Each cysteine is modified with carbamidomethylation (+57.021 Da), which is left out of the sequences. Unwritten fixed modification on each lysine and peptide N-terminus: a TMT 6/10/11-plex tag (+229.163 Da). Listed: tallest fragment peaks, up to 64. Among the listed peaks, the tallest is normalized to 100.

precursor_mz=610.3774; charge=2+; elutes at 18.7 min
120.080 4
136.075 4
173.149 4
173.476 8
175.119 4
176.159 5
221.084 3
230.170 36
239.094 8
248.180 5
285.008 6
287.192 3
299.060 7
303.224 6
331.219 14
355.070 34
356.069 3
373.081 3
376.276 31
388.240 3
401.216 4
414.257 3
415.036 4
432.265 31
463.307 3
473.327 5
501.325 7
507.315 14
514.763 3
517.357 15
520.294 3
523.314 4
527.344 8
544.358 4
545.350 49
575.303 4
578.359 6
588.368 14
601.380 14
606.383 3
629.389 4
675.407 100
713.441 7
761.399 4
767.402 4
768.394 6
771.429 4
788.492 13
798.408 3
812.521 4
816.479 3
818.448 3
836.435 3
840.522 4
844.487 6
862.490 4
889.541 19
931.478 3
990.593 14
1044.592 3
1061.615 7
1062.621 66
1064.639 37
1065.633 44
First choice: TTLPAMK (confidence 0.99)
PTMs: only the fixed ones; Elemental formula: C49[13C]8H100N10[15N]2O14S; Precursor error: -0.8 ppm; Matched intensity: 49%; Cleavages seen: 6 of 6; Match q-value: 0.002; Organism: Chlamydomonas reinhardtii; Measured neutral mass: 1218.740 Da
Assigned peaks: 230.17 (tag ion); 303.22 (a1); 331.22 (b1); 376.28 (y1); 414.26 (b2-H2O); 432.27 (b2); 507.32 (y2); 517.36 (a3); 527.34 (b3-H2O); 545.35 (b3); 578.36 (y3); 601.38 (prec-H2O^2+); 675.41 (y4); 713.44 (b5); 788.49 (y5); 844.49 (b6); 889.54 (y6)

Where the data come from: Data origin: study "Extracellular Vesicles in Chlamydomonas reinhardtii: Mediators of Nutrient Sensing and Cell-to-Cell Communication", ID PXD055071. The sample was prepared from Chlamydomonas reinhardtii. Sample conditions: material: extracellular vesicles from culture medium. Proteins were subjected to digestion with trypsin. The peptide ions were fragmented by HCD; the mass spectrometer was Orbitrap Fusion.